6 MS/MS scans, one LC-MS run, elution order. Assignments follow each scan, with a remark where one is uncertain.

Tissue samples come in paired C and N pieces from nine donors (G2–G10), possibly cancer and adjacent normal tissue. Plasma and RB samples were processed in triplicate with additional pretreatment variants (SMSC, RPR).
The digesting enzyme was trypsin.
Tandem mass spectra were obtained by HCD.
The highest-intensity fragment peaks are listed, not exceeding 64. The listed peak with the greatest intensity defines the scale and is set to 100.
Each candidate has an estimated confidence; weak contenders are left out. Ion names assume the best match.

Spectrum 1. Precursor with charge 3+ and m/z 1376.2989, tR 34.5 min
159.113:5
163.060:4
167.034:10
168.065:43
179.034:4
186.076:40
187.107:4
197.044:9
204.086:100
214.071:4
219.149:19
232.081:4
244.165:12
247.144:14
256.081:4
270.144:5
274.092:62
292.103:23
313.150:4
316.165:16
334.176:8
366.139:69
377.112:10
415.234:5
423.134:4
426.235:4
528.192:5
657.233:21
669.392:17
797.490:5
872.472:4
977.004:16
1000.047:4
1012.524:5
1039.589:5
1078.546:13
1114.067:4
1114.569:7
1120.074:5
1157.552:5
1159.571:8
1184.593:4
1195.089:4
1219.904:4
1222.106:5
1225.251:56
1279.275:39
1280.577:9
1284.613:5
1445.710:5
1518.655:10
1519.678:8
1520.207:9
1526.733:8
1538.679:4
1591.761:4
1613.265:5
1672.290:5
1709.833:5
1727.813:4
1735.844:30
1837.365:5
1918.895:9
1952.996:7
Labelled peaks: no ion series assigned
ID: not identified

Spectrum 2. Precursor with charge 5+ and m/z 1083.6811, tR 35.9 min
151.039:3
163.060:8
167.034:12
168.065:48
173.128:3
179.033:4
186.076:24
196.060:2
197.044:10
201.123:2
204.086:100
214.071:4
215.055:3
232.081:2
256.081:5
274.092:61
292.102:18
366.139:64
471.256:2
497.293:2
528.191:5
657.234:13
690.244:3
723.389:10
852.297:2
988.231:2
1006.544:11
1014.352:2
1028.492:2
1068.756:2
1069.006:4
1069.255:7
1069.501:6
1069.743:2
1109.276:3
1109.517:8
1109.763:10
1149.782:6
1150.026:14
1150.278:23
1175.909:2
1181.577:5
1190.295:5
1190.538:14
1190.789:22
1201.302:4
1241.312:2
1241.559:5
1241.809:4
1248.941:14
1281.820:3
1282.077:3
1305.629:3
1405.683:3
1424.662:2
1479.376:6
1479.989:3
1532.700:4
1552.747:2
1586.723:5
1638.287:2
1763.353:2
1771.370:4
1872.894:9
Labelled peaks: 497.293 is y4, 723.389 is y6, 1006.544 is y9, 1552.747 is y14, 1305.629 is y24^2+, 1405.683 is y26^2+, 201.123 is b2, 471.256 is b5, 173.128 is a2, 168.065 is HexNAc-2H2O oxonium, 186.076 is HexNAc-H2O oxonium, 204.086 is HexNAc oxonium, 274.092 is NeuAc-H2O oxonium, 292.102 is NeuAc oxonium, 366.139 is HexHexNAc oxonium, 528.191 is Hex2HexNAc oxonium, 657.234 is HexHexNAcNeuAc oxonium, 1068.756 is Y4^4+, 1248.941 is Y1^3+, 1424.662 is Y4^3+, 1771.370 is Y0^2+, 1872.894 is Y1^2+, 1069.006 is Y4^4+ iso1, 1069.255 is Y4^4+ iso2, 1069.501 is Y4^4+ iso3
ID: SLGNVN(+1872.65)FTVSAEALESQELC(+57.02)GTEVPSVPEHGRK (fairly confident, 90%)
Modifications: an N-glycan of composition HexNAc3Hex6NeuAc1 on N6 and carbamidomethylation on C20

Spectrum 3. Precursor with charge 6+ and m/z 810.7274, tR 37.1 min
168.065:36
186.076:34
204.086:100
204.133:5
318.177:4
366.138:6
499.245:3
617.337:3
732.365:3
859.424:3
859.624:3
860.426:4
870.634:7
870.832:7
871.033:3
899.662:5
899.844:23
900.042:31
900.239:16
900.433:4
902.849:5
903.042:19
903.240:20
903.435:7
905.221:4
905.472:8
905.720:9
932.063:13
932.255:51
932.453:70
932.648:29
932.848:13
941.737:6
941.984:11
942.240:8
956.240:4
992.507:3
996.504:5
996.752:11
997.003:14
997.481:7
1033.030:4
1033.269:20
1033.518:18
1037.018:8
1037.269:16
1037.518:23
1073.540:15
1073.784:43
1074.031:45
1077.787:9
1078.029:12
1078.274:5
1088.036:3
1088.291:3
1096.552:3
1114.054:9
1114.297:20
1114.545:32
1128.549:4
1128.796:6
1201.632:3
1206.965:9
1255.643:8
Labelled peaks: 204.133 is y2, 318.177 is y3, 617.337 is y5, 732.365 is y6, 860.426 is y7, 997.481 is y8, 499.245 is y8^2+, 1096.552 is y9, 168.065 is HexNAc-2H2O oxonium, 186.076 is HexNAc-H2O oxonium, 204.086 is HexNAc oxonium, 366.138 is HexHexNAc oxonium, 905.221 is Y1^4+, 941.737 is Y1+Fuc^4+, 992.507 is Y2+Fuc^4+, 996.504 is Y3^4+, 1037.018 is Y4^4+, 905.472 is Y1^4+ iso1, 905.720 is Y1^4+ iso2, 941.984 is Y1+Fuc^4+ iso1, 942.240 is Y1+Fuc^4+ iso2, 996.752 is Y3^4+ iso1, 997.003 is Y3^4+ iso2, 1037.269 is Y4^4+ iso1, 1037.518 is Y4^4+ iso2
ID: TKPREEQFN(+1444.53)STFRVVSVLTVVHQDWLNGK (fairly confident, 90%)
Modifications: an N-glycan of composition HexNAc4Hex3Fuc1 on N9

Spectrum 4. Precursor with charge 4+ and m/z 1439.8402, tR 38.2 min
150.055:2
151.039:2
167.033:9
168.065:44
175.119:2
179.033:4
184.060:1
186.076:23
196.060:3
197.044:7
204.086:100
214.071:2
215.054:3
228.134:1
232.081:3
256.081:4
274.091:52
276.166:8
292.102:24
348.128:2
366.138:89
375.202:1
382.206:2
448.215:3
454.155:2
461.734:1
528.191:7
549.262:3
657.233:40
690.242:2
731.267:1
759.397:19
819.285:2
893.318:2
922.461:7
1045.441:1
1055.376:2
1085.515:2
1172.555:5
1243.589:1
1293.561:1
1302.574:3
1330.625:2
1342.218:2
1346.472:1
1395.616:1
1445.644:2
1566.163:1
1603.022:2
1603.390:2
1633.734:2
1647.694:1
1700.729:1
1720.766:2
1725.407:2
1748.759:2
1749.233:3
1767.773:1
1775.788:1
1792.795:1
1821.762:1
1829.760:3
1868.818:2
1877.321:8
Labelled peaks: no ion series assigned
ID: no confident match

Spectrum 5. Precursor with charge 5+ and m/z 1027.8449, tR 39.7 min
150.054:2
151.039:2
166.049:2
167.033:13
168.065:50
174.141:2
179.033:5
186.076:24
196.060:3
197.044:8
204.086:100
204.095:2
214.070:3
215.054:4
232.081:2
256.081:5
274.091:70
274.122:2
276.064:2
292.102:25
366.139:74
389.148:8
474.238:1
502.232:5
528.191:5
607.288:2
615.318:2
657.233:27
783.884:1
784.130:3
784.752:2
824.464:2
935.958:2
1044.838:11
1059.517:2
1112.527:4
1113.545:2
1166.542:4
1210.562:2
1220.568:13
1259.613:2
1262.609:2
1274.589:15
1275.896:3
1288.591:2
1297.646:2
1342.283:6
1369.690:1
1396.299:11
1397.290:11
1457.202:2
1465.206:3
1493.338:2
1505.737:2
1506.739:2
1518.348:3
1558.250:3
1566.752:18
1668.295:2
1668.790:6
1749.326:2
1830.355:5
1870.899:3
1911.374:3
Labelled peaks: 607.288 is y5, 1059.517 is y9, 274.122 is b2, 389.148 is b3, 502.232 is b4, 615.318 is b5, 1297.646 is b11, 1505.737 is b13, 1870.899 is b16, 935.958 is b16^2+, 1113.545 is y10-NH3, 1259.613 is y11-H2O, 474.238 is a4, 168.065 is HexNAc-2H2O oxonium, 186.076 is HexNAc-H2O oxonium, 204.086 is HexNAc oxonium, 274.091 is NeuAc-H2O oxonium, 292.102 is NeuAc oxonium, 366.139 is HexHexNAc oxonium, 528.191 is Hex2HexNAc oxonium, 657.233 is HexHexNAcNeuAc oxonium, 783.884 is Y1^4+, 1044.838 is Y1^3+, 1112.527 is Y2^3+, 1166.542 is Y3^3+, 1220.568 is Y4^3+, 1274.589 is Y5^3+, 1465.206 is Y0^2+, 1566.752 is Y1^2+, 1668.295 is Y2^2+, 1749.326 is Y3^2+, 1830.355 is Y4^2+, 1911.374 is Y5^2+, 276.064 is int(C(+57.02)D), 784.130 is Y1^4+ iso1, 1506.739 is b13 iso1, 1668.790 is Y2^2+ iso1
ID: IC(+57.02)DLLVANNHFAHFFAPQN(+2204.77)LTNMNK picked at isotope +1 (fairly confident, 90%)
Modifications: carbamidomethylation on C2 and an N-glycan of composition HexNAc4Hex5NeuAc2 on N19

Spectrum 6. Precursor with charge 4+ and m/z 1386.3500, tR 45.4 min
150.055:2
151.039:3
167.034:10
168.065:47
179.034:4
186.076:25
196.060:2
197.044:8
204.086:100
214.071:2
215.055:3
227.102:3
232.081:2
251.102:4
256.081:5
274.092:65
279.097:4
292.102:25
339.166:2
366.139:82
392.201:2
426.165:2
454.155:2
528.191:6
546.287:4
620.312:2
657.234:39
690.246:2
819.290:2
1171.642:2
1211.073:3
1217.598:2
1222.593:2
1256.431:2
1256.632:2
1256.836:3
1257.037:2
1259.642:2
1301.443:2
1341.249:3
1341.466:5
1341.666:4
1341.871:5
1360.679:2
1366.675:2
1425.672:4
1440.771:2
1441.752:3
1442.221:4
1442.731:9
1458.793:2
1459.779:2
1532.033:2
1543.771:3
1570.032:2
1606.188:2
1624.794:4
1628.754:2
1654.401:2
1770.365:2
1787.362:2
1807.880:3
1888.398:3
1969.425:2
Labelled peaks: no ion series assigned
ID: unassigned